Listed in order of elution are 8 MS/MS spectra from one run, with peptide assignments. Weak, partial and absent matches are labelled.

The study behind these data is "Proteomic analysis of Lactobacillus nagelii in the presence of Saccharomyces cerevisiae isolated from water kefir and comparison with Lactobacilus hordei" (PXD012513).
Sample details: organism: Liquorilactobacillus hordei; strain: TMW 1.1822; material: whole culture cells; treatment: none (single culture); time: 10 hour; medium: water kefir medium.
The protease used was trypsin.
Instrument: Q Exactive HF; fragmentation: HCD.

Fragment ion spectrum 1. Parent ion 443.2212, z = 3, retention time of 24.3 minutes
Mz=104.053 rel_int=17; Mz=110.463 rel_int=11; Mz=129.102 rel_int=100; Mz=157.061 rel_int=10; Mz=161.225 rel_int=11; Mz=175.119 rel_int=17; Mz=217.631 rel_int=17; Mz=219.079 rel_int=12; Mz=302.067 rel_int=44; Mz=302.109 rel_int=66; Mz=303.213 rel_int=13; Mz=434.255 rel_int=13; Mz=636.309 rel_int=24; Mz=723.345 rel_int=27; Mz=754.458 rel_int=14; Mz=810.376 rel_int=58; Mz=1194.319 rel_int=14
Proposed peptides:
#1 KASMVSSSDMKR selected as M+1 [high]
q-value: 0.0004 | Residues the ladder does not order: K1-V5, S8-D9
Peak identities:
  175.119 y1
  303.213 y2
  434.255 y3
  217.631 y3²⁺
  636.309 y5
  723.345 y6
  810.376 y7
  104.053 M immonium

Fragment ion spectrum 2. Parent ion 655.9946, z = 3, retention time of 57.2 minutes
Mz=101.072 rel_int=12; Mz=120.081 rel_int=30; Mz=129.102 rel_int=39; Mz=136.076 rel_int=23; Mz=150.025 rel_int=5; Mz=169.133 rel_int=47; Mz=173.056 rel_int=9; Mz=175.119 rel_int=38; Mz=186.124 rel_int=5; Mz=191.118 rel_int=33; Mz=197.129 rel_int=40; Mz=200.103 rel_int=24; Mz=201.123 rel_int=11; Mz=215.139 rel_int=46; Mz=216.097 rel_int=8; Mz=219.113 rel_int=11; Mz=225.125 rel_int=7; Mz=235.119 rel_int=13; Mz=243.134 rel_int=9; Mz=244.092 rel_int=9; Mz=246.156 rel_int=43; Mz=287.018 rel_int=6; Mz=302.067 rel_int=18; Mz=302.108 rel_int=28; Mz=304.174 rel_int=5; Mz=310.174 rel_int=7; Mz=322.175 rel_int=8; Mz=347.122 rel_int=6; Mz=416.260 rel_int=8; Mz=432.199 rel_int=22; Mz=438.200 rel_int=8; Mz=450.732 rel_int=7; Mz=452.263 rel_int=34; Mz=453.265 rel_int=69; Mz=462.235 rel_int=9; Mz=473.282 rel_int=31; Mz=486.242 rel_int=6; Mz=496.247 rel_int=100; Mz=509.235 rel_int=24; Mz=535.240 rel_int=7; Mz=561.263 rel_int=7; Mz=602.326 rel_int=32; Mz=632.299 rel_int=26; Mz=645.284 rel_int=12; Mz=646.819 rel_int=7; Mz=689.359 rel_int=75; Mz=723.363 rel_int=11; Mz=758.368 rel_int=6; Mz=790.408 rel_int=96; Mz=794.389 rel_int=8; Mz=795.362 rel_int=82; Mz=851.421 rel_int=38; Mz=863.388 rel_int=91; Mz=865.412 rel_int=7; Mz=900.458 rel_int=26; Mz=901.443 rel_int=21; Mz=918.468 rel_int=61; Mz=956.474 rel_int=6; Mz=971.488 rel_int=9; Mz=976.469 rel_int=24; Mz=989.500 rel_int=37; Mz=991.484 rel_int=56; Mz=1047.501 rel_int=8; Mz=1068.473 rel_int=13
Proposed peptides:
#1 AFKDSQADIAQTSENIAR selected as M+1 [high]
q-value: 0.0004 | Residues the ladder does not order: A1-F2, K3-D4, S5-D8, N15-I16
Peak identities:
  175.119 y1
  246.156 y2
  473.282 y4
  602.326 y5
  689.359 y6
  790.408 y7
  918.468 y8
  989.500 y9
  219.113 b2
  462.235 b4
  863.388 b8
  432.199 b8²⁺
  976.469 b9
  900.458 y8-H2O
  901.443 y8-NH3
  450.732 y8-H2O²⁺
  971.488 y9-H2O
  795.362 b15-NH3²⁺
  191.118 a2
  200.103 QA internal
  216.097 SQ internal
  244.092 EN internal
  101.072 Q immonium
  120.081 F immonium

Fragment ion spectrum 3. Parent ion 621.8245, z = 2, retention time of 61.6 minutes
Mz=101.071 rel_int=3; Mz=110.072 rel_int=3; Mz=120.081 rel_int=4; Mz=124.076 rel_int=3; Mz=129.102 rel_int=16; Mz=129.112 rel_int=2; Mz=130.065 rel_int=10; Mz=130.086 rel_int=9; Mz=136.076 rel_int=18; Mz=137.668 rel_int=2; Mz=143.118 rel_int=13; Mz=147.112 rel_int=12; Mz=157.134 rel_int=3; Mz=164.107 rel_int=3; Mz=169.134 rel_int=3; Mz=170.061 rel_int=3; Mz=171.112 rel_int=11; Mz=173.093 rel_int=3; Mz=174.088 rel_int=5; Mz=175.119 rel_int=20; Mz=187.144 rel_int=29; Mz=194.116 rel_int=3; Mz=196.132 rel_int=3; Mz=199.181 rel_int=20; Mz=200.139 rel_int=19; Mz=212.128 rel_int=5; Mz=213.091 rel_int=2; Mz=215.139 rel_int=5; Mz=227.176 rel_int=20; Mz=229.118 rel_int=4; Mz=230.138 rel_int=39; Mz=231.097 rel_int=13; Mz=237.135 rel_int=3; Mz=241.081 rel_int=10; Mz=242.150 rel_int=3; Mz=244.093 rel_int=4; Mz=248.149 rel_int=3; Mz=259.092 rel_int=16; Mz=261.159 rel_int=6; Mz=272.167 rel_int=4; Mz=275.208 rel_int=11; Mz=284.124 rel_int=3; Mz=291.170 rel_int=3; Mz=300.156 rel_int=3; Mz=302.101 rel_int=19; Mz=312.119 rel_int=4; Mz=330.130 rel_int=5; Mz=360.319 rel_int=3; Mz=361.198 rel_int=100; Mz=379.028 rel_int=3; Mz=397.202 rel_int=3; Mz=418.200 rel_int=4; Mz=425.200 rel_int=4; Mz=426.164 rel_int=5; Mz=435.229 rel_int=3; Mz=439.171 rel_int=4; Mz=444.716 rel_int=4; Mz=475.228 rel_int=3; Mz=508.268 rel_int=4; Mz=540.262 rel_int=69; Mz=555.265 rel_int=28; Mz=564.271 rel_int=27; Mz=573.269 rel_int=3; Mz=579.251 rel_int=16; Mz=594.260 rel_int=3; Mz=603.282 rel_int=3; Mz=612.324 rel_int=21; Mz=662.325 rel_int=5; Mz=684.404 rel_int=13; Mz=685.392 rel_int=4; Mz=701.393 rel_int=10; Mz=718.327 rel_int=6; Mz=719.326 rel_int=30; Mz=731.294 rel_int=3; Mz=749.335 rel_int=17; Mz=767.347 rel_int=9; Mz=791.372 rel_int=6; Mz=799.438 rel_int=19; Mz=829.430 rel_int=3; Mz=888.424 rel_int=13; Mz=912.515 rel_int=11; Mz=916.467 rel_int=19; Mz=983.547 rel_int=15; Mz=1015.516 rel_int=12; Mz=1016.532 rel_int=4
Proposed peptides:
#1 EEALDFYVKK selected as M+1 [high]
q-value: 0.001 | Residues the ladder does not order: F6-V8
Peak identities:
  147.112 y1
  275.208 y2
  684.404 y5
  799.438 y6
  912.515 y7
  983.547 y8
  259.092 b2
  330.130 b3
  129.102 y1-H2O
  130.086 y1-NH3
  241.081 b2-H2O
  312.119 b3-H2O
  425.200 b4-H2O
  231.097 a2
  612.324 p-H2O²⁺
  300.156 ALD internal
  426.164 DFY internal
  120.081 F immonium
  136.076 Y immonium

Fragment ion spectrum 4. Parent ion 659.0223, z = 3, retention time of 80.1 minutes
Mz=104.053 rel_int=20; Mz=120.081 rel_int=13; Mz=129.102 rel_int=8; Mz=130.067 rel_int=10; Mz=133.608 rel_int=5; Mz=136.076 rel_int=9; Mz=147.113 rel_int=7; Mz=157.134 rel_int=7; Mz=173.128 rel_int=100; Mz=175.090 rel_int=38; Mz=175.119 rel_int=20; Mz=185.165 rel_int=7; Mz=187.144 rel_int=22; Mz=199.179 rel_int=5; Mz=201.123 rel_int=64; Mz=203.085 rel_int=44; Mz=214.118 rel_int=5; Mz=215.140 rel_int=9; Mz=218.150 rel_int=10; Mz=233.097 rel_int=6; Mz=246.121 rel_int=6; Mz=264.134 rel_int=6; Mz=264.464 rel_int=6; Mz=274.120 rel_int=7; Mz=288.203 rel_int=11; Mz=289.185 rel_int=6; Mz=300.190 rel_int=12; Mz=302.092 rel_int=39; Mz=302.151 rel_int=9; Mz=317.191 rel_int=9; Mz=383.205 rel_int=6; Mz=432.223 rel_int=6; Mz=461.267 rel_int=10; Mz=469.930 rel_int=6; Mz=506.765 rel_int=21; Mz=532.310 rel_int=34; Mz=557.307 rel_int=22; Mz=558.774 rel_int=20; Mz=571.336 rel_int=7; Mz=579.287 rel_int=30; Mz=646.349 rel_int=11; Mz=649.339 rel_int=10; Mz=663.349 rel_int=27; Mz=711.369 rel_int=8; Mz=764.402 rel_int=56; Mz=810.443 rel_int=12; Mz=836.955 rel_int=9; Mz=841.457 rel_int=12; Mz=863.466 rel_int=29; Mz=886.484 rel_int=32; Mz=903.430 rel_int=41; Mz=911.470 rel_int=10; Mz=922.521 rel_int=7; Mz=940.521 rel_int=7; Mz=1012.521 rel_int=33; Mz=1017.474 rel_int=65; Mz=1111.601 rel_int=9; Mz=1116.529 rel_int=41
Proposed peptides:
#1 MAVIRPTQDVVTMAATAAK selected as M+1 [high]
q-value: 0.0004 | Residues the ladder does not order: M1-A2, I4-R5, P6-D9, A15-T16
Peak identities:
  147.113 y1
  218.150 y2
  289.185 y3
  461.267 y5
  532.310 y6
  663.349 y7
  764.402 y8
  863.466 y9
  836.955 y16²⁺
  886.484 y17²⁺
  203.085 b2
  302.151 b3
  571.336 b5
  1012.521 b9
  506.765 b9²⁺
  1111.601 b10
  129.102 y1-H2O
  201.123 y2-NH3
  175.090 a2
  233.097 TM internal
  274.120 MAA internal
  300.190 VVT internal
  104.053 M immonium

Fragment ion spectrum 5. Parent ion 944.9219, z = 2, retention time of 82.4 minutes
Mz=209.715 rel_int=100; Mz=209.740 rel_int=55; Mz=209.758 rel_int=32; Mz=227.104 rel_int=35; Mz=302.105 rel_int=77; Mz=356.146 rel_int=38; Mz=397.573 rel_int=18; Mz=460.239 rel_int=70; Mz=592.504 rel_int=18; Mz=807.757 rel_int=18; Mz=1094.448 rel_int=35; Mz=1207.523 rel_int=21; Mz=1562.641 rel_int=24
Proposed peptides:
#1 EPVPEEIGAEMDMPTDK selected as M+1 [fairly high]
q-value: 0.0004 | Residues the ladder does not order: E1-P2, P4-E6, G8-M13, P14-K17
Peak identities:
  460.239 y4
  1094.448 y10
  1207.523 y11
  1562.641 y14
  227.104 b2
  356.146 PEE internal

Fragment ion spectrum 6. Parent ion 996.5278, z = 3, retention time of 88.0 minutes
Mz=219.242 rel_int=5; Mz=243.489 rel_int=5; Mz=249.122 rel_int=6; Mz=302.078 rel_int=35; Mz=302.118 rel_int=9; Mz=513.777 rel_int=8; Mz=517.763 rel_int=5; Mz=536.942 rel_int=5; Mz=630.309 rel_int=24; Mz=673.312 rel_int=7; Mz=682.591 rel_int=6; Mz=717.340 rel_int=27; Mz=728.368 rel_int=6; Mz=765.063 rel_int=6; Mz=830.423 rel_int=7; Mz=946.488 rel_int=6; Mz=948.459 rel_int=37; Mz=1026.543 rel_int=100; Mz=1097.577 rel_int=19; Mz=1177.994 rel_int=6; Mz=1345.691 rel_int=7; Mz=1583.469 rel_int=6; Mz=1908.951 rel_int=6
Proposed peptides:
#1 IISGEVTGIKQDETAVTFAPVISPEQEK selected as M+1 [low]
Peak identities:
  630.309 y5
  717.340 y6
  830.423 y7
  1026.543 y9
  513.777 y9²⁺
  1097.577 y10
  1345.691 y12
  249.122 TF internal

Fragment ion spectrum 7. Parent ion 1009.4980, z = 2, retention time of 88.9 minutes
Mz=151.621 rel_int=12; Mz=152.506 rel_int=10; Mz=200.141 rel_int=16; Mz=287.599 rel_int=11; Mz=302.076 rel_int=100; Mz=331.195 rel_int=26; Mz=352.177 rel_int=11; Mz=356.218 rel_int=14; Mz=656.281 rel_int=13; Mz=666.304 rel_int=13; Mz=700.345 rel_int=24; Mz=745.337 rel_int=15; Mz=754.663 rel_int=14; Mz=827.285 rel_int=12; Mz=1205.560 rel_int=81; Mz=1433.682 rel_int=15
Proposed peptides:
#1 ELLASADIPQWQN[+0.9840]GYPSK [fairly high]
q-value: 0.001 | Residues the ladder does not order: E1-L3, A4-A6, P9-Q12, N13-Y15, P16-K18
Peak identities:
  331.195 y3
  666.304 y6
  1205.560 y10
  1433.682 y12
  356.218 b3
  700.345 b7

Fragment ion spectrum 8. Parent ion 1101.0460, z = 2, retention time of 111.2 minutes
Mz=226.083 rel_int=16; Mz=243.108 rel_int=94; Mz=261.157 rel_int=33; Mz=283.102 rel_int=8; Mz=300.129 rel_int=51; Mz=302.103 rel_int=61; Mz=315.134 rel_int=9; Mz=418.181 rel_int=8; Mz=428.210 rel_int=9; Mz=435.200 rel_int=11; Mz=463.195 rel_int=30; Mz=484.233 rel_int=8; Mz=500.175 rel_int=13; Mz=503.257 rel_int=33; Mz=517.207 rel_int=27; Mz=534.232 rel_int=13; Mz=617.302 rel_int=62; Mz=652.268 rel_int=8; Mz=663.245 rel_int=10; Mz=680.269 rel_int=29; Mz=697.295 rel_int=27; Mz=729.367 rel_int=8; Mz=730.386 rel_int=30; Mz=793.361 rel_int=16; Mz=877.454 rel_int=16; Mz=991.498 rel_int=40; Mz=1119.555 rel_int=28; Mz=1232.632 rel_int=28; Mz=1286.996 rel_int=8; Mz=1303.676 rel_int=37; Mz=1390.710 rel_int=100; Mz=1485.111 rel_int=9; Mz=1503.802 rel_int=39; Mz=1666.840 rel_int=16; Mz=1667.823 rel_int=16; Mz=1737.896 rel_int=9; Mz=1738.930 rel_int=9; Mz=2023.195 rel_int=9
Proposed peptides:
#1 NQGYAYISALQNFINNQGGK selected as M+1 [high]
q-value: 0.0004 | Residues the ladder does not order: N1-Q2, N16-Q17, G18-K20
Peak identities:
  261.157 y3
  503.257 y5
  617.302 y6
  730.386 y7
  877.454 y8
  991.498 y9
  1119.555 y10
  1232.632 y11
  1303.676 y12
  1390.710 y13
  1503.802 y14
  1666.840 y15
  1737.896 y16
  243.108 b2
  300.129 b3
  463.195 b4
  534.232 b5
  697.295 b6
  226.083 b2-NH3
  283.102 b3-NH3
  517.207 b5-NH3
  680.269 b6-NH3
  793.361 b7-NH3
  435.200 a4